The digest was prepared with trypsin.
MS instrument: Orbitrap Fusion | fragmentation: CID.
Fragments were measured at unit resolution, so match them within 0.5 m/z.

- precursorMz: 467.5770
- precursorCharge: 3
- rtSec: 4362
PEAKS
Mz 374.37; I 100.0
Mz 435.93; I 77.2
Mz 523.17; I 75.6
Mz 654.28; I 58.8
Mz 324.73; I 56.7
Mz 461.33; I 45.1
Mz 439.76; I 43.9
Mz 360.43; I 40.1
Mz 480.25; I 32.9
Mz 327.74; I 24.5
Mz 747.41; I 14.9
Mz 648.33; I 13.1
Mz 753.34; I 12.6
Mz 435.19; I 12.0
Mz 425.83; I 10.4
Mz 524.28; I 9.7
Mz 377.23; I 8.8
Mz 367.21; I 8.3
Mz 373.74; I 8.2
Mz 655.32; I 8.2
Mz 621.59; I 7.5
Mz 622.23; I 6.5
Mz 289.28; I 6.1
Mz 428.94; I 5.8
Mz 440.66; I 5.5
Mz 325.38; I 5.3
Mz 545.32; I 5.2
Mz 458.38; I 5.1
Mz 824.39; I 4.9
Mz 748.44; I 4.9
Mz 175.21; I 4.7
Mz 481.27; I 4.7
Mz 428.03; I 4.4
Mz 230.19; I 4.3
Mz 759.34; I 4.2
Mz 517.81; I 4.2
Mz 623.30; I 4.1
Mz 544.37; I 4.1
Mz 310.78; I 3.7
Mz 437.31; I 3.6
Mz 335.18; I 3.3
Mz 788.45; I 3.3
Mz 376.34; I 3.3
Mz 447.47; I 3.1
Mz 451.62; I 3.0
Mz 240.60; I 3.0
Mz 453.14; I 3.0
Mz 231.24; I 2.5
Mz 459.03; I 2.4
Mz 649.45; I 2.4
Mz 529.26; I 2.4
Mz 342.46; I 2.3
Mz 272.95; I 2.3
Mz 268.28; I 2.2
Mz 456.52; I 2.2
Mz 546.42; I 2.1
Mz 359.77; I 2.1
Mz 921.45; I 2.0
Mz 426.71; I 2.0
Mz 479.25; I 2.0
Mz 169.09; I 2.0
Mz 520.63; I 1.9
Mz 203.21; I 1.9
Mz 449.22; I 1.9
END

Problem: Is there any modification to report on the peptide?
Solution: Modified: yes (a TMT 6/10/11-plex tag on the N-terminus and carbamidomethylation on C9).

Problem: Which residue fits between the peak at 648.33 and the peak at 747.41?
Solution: The separation is 99.08, consistent with valine (V) at residue mass 99.07.

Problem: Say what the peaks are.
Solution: 175.21 [y1], 335.18 [y2], 523.17 [y4], 654.28 [y5], 327.74 [y5^2+], 753.34 [y6], 377.23 [y6^2+], 824.39 [y7], 921.45 [y8], 461.33 [y8^2+], 517.81 [y9^2+], 367.21 [b1], 480.25 [b2], 240.60 [b2^2+], 648.33 [b4], 324.73 [b4^2+], 747.41 [b5], 374.37 [b5^2+], 439.76 [b6^2+], 481.27 [b2 iso1], 524.28 [y4 iso1], 649.45 [b4 iso1], 655.32 [y5 iso1], 748.44 [b5 iso1]

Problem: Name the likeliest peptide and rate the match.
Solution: (+229.16)-HLPAVMGMC(+57.02)R
How sure: high, 99%